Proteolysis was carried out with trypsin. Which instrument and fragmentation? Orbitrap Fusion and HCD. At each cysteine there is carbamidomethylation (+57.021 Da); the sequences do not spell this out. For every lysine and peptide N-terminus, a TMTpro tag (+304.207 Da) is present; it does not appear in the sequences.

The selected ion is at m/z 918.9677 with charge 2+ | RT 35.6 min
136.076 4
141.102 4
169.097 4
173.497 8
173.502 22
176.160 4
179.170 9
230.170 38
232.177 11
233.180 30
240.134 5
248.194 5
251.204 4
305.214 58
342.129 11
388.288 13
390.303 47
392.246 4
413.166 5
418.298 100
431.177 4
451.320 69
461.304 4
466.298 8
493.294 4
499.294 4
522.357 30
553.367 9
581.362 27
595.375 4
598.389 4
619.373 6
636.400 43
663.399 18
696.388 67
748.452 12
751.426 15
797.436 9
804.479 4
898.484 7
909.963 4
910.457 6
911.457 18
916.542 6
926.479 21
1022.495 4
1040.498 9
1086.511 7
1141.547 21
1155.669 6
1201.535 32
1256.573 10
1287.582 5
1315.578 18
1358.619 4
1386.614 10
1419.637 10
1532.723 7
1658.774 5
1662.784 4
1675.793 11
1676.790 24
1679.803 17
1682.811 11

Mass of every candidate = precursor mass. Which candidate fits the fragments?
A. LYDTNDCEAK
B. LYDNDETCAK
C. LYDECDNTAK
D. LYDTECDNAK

D
Count of matched b and y ions: 12 for A, 10 for B, 10 for C and 18 for D.

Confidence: 99%
What each peak is: 451.320 y1+ +K; 522.357 y2+ +A; 636.400 y3+ +N; 751.426 y4+ +D; 911.457 y5+ +C; 1040.498 y6+ +E; 1141.547 y7+ +T; 1256.573 y8+ +D; 1419.637 y9+ +Y; 418.298 b1+ +L; 581.362 b2+ +Y; 696.388 b3+ +D; 797.436 b4+ +T; 926.479 b5+ +E; 1086.511 b6+ +C; 1201.535 b7+ +D; 1315.578 b8+ +N; 1386.614 b9+ +A; 619.373 y3-NH3+; 1022.495 y6-H2O+; 390.303 a1+; 553.367 a2+; 898.484 a5+; 1287.582 a8+; 1358.619 a9+; 909.963 precursor-H2O++; 910.457 precursor-NH3++; 136.076 immonium Y; 305.214 cleaved tag